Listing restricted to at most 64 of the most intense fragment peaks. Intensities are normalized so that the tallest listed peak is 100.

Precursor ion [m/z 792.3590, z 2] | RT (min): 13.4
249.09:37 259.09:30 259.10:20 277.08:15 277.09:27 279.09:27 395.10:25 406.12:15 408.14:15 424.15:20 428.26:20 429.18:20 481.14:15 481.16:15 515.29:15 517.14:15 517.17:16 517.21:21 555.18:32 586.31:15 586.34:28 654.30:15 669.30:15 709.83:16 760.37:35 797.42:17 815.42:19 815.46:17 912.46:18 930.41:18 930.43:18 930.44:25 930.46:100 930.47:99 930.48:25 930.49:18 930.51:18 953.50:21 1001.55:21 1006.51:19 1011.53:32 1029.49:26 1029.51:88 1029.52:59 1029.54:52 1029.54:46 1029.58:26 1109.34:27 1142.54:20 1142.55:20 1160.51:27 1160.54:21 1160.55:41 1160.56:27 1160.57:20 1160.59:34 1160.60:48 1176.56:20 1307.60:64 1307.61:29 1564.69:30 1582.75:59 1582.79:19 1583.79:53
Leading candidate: KGEISATQDVMM(+15.99)EE
Conf.: 75%
Other candidates: KGEISATQDVM(+15.99)MEE (25%)
The fragments leave the site open.
Protein match: Bleomycin hydrolase (BLMH, Q13867); Precursor neutral mass: 1582.703 Da
Fragment annotation, taking the likeliest candidate: 259.09 y2-H2O, 406.12 y3-H2O, 424.15 y3, 428.26 b4, 515.29 b5, 555.18 y4, 586.31 b6, 654.30 b12++, 709.83 b13-H2O++, 797.42 b8-H2O, 815.42 b8, 912.46 b9-H2O, 930.46 b9, 1011.53 b10-H2O, 1029.52 b10, 1142.55 b11-H2O, 1160.56 b11, 1307.60 b12

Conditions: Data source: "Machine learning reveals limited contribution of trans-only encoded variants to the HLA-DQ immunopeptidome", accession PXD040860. Organism: Homo sapiens. Experimental condition: run type: fraction series; strain: IHW09063; material: HLA-homozygous B lymphoblastoid cells; medium: RPMI with 15% fetal bovine serum and sodium pyruvate; extract: HLA-DQ-bound peptides (SPVL3 antibody affinity eluate); fraction: RP-HPLC fraction 19. The peptides were not produced by a protease digestion step. MS used: TripleTOF 5600.